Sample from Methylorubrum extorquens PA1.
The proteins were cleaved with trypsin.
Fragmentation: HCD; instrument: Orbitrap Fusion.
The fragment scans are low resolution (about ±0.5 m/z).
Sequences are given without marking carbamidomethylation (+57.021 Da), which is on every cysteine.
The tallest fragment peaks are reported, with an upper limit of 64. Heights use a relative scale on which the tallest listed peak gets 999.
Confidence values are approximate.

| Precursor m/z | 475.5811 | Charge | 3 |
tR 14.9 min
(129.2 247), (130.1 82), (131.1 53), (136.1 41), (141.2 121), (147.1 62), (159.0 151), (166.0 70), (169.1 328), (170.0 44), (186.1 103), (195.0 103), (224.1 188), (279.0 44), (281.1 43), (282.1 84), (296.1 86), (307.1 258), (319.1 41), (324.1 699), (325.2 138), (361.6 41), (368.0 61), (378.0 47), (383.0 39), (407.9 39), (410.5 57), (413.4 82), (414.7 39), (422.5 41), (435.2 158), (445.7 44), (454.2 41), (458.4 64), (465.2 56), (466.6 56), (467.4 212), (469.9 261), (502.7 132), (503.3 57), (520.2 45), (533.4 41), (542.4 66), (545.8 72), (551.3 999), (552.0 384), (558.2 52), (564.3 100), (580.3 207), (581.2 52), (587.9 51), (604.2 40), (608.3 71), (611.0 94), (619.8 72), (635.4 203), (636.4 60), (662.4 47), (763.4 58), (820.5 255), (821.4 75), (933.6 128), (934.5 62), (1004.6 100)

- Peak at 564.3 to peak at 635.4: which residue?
  With a residue mass of 71.0, alanine (A) matches the gap of 71.1.

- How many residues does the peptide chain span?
  14 residues in total.

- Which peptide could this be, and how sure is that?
  WHPAIGKAEGSGSK (almost certain)

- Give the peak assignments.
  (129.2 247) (y1-H2O), (130.1 82) (?), (131.1 53) (?), (136.1 41) (?), (141.2 121) (?), (147.1 62) (y1), (159.0 151) (?), (166.0 70) (?), (169.1 328) (?), (170.0 44) (?), (186.1 103) (?), (195.0 103) (?), (224.1 188) (?), (279.0 44) (?), (281.1 43) (?), (282.1 84) (?), (296.1 86) (a2), (307.1 258) (?), (319.1 41) (?), (324.1 699) (b2), (325.2 138) (?), (361.6 41) (?), (368.0 61) (?), (378.0 47) (?), (383.0 39) (?), (407.9 39) (?), (410.5 57) (?), (413.4 82) (?), (414.7 39) (?), (422.5 41) (?), (435.2 158) (y5), (445.7 44) (?), (454.2 41) (?), (458.4 64) (?), (465.2 56) (?), (466.6 56) (?), (467.4 212) (y10++), (469.9 261) (precursor-H2O+++), (502.7 132) (y11++), (503.3 57) (?), (520.2 45) (?), (533.4 41) (?), (542.4 66) (?), (545.8 72) (?), (551.3 999) (y12++), (552.0 384) (?), (558.2 52) (?), (564.3 100) (y6), (580.3 207) (?), (581.2 52) (?), (587.9 51) (?), (604.2 40) (?), (608.3 71) (?), (611.0 94) (y13-H2O++), (619.8 72) (?), (635.4 203) (y7), (636.4 60) (y7 iso1), (662.4 47) (b6), (763.4 58) (y8), (820.5 255) (y9), (821.4 75) (y9 iso1), (933.6 128) (y10), (934.5 62) (y10 iso1), (1004.6 100) (y11)

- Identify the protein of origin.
  MxaD protein (mxaD, Q49142), residues 53 to 66; the same sequence is also encoded elsewhere (other genes: 2).

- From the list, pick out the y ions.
  y1, y5, y6, y7, y8, y9, y10, y11 and y12.

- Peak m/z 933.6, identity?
  Ion: y10. m/z: 933.6. Corresponds to the last 10 residues (IGKAEGSGSK), charge 1+.

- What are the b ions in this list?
  b2 and b6.